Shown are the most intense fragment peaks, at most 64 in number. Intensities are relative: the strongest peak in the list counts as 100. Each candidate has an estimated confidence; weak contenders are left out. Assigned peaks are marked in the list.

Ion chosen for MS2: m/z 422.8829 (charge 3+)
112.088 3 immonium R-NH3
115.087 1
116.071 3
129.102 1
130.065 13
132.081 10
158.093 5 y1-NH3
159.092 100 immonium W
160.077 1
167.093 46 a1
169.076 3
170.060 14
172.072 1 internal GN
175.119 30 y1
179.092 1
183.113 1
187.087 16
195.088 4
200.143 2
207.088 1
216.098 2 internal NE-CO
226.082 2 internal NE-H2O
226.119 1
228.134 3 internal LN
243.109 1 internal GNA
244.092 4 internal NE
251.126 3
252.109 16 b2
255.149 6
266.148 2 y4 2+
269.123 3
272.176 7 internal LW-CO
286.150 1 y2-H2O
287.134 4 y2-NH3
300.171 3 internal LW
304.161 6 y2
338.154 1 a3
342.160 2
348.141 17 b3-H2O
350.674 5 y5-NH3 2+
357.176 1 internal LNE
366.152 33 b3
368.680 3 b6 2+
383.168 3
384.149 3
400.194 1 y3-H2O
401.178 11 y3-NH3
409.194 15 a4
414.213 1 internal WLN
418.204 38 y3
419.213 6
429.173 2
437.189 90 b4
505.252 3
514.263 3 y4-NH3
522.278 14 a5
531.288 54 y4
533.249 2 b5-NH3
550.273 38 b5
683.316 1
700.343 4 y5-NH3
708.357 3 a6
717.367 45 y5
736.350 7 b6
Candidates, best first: {"H(cam)GNALWLNER": 0.55, "(cam)-HGNALWLNER": 0.35}
Protein match: Propionyl-CoA carboxylase alpha chain, mitochondrial (PCCA, P05165); Position in protein: 279-288; Protein's organism: Homo sapiens; Neutral mass: 1265.627 Da

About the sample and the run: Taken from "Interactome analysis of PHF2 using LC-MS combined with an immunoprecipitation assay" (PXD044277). The sample was taken from Homo sapiens. Experimental condition: strain: HepG2; material: cells; genotype: overexpression of Flag/SBP-tagged PHF2; extract: streptavidin affinity pull-down; treatment: bait: Flag/SBP-PHF2. The digestion used trypsin. How were the spectra acquired? On Q Exactive, using HCD.